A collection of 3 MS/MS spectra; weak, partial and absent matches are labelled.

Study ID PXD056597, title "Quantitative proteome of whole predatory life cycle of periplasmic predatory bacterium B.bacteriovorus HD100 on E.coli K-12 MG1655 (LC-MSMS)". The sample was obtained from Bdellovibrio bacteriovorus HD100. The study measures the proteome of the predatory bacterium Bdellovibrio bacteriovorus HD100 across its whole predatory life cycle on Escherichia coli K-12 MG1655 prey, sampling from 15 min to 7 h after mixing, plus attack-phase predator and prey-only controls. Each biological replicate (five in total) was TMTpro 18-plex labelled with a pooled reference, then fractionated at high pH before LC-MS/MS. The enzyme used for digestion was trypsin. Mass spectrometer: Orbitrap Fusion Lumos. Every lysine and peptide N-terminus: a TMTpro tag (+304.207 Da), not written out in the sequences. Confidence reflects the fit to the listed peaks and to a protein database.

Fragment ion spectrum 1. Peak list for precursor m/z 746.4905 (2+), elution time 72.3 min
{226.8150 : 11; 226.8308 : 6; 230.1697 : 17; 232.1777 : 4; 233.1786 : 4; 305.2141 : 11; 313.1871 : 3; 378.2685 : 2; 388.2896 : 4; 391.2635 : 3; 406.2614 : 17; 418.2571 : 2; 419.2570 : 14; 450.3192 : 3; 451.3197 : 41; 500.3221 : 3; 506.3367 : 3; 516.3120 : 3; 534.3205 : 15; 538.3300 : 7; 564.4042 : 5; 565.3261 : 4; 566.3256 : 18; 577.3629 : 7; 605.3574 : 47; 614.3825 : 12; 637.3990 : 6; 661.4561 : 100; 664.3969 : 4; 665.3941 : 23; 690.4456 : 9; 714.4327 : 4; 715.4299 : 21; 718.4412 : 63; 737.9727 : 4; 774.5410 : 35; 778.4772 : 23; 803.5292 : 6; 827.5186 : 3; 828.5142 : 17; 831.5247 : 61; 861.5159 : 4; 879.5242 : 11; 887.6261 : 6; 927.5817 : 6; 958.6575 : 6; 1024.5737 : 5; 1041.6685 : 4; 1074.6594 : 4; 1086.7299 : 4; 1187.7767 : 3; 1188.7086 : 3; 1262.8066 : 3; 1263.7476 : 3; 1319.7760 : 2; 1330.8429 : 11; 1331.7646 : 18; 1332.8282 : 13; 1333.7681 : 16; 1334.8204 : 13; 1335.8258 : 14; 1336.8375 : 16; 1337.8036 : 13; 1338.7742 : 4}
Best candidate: TQAILPLK (very high)
Fragment assignments: 305.2141 = tag ion, 313.1871 = int. QAI, 378.2685 = a1, 406.2614 = b1, 451.3197 = y1, 516.3120 = b2-H2O, 534.3205 = b2, 564.4042 = y2, 577.3629 = a3, 605.3574 = b3, 661.4561 = y3, 690.4456 = a4, 718.4412 = b4, 737.9727 = p-NH3++, 774.5410 = y4, 803.5292 = a5, 831.5247 = b5, 887.6261 = y5, 958.6575 = y6, 1041.6685 = b7, 1086.7299 = y7
Looks chimeric with: NFVLTYK (2+), giving 566.3256 = b2, 614.3825 = y2, 665.3941 = b3, 715.4299 = y3, 778.4772 = b4, 828.5142 = y4, 879.5242 = b5, 927.5817 = y5

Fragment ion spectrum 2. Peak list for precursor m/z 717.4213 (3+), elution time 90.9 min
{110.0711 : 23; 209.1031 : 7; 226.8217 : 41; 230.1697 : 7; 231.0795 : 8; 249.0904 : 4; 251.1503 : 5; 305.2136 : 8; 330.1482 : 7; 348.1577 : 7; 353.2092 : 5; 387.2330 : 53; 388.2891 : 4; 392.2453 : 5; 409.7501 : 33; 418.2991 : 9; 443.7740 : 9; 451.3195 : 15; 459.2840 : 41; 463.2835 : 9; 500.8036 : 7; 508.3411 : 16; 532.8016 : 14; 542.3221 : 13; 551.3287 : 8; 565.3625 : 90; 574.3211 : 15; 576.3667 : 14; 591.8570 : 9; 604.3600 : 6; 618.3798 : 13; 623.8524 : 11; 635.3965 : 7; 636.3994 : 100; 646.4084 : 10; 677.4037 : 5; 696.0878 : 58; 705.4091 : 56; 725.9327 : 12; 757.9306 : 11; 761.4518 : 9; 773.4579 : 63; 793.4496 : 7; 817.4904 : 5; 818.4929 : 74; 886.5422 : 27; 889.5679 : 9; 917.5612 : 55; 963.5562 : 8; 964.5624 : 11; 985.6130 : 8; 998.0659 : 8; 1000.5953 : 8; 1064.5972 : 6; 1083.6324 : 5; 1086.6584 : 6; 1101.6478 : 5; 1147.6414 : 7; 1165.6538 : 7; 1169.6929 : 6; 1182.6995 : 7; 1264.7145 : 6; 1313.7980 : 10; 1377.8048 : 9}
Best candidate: SALELVM(ox)TVLHAGGK (low); SALEIVM(ox)TVLHAGGK (low)
I/L variants: identical fragment masses.
Fragment assignments, taking the likeliest candidate: 110.0711 = H immonium, 209.1031 = int. HA, 231.0795 = int. M(ox)T-H2O, 249.0904 = int. M(ox)T, 251.1503 = int. LH, 305.2136 = tag ion, 330.1482 = int. VM(ox)T-H2O, 348.1577 = int. VM(ox)T, 387.2330 = y5++, 392.2453 = b1, 443.7740 = y6++, 451.3195 = y1, 463.2835 = b2, 508.3411 = y2, 565.3625 = y3, 576.3667 = b3, 636.3994 = y4, 696.0878 = p-CH4SO+++, 705.4091 = b4, 757.9306 = b11++, 773.4579 = y5, 793.4496 = b12++, 818.4929 = b5, 886.5422 = y6, 889.5679 = a6, 917.5612 = b6, 985.6130 = y7, 1000.5953 = b7-CH4SO, 1064.5972 = b7, 1086.6584 = y8, 1101.6478 = b8-CH4SO, 1147.6414 = b8-H2O, 1165.6538 = b8, 1169.6929 = y9-CH4SO, 1264.7145 = b9, 1313.7980 = b10-CH4SO, 1377.8048 = b10

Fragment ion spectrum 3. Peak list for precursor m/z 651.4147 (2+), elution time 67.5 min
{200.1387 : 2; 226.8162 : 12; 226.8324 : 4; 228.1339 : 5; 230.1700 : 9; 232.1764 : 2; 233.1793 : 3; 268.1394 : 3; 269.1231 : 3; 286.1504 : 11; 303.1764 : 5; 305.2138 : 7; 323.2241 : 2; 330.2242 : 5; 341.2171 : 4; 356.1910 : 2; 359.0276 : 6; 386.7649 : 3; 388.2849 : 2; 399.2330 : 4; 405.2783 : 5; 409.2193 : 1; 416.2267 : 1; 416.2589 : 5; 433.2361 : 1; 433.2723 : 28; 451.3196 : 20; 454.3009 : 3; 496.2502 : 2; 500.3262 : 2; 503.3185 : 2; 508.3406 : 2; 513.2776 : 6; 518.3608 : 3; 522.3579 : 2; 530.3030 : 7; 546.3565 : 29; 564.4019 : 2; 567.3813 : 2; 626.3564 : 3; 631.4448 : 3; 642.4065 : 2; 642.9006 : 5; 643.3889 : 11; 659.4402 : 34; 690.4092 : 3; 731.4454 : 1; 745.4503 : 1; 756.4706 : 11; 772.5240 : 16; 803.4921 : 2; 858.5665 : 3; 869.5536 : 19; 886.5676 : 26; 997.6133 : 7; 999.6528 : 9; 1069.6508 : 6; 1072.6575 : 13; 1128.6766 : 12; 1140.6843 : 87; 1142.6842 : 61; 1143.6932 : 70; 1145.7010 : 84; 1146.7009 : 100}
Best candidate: QLILNIQR (very high)
Fragment assignments: 286.1504 = y2-NH3, 303.1764 = y2, 305.2138 = tag ion, 341.2171 = int. ILN, 356.1910 = int. NIQ, 399.2330 = y3-NH3, 405.2783 = a1, 416.2589 = y3, 433.2723 = b1, 454.3009 = int. LILN, 513.2776 = y4-NH3, 518.3608 = a2, 530.3030 = y4, 546.3565 = b2, 626.3564 = y5-NH3, 631.4448 = a3, 642.4065 = p-H2O++, 642.9006 = p-NH3++, 643.3889 = y5, 659.4402 = b3, 756.4706 = y6, 772.5240 = b4, 858.5665 = a5, 869.5536 = y7, 886.5676 = b5, 999.6528 = b6